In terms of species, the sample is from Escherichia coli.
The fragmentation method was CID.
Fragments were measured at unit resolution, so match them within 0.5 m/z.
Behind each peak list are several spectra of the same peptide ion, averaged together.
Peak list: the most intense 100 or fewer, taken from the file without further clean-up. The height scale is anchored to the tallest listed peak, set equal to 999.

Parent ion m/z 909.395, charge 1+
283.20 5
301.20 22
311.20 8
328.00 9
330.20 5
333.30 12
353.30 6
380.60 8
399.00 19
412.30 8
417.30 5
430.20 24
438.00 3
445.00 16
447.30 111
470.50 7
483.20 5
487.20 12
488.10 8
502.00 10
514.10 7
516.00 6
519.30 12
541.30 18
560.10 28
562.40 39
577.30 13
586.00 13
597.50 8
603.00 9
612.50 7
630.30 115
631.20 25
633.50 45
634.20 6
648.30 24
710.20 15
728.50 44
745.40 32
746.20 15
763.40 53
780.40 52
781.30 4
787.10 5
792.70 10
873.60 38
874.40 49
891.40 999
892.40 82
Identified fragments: y4 447.30, y5 +D 562.40, y7 +FA 780.40, b6 648.30, b6-H2O 630.30, b7-H2O 745.40, p-H2O 891.40, b6-H2O M+1 631.20, y7 M+1 781.30
ID: EFADNADK
Assignment confidence: high, 99%
Runners-up: none
Modifications: none
Molecular formula: C38H56N10O16
Share of listed intensity explained: 68%
Cleavages seen: 4 of 7
Species: Escherichia coli
Residues the ladder does not order: F2-A3, N5-A6, D7-K8